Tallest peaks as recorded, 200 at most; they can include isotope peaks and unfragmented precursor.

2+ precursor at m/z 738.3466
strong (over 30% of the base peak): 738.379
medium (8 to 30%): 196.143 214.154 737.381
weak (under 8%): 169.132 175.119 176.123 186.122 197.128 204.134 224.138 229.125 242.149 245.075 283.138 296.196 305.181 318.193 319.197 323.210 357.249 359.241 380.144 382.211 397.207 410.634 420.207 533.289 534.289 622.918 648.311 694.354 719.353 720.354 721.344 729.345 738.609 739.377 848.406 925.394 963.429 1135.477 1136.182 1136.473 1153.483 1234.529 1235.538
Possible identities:
1. QIVGDDEADLDTGK (high, 99%)
Elemental formula: C60H98N16O27; Monoisotopic mass: 1474.6787 Da; Precursor error: -0.1 ppm; Protein: Transcription elongation factor GreA (greA, Q1LLA5); Location: 121-134; Taxon: Cupriavidus metallidurans; Neutral mass: 1474.679 Da
Labelled peaks: 204.134 = y2, 305.181 = y3, 420.207 = y4, 533.289 = y5, 648.311 = y6, 719.353 = y7, 848.406 = y8, 963.429 = y9, 1135.477 = y11, 1234.529 = y12, 242.149 = b2, 186.122 = y2-H2O, 224.138 = b2-H2O, 323.210 = b3-H2O, 925.394 = b9-H2O, 1153.483 = b11-H2O, 214.154 = a2, 729.345 = prec-H2O 2+, 245.075 = internal-DE, 534.289 = y5 13C, 720.354 = y7 13C, 1136.473 = y11 13C, 1235.538 = y12 13C

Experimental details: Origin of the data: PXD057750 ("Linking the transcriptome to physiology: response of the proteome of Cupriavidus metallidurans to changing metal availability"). Source species: Cupriavidus metallidurans CH34. Recorded for this sample: medium: Tris-buffered mineral salt medium with sodium gluconate. Digest: trypsin. Measured on Orbitrap Exploris 480 (HCD).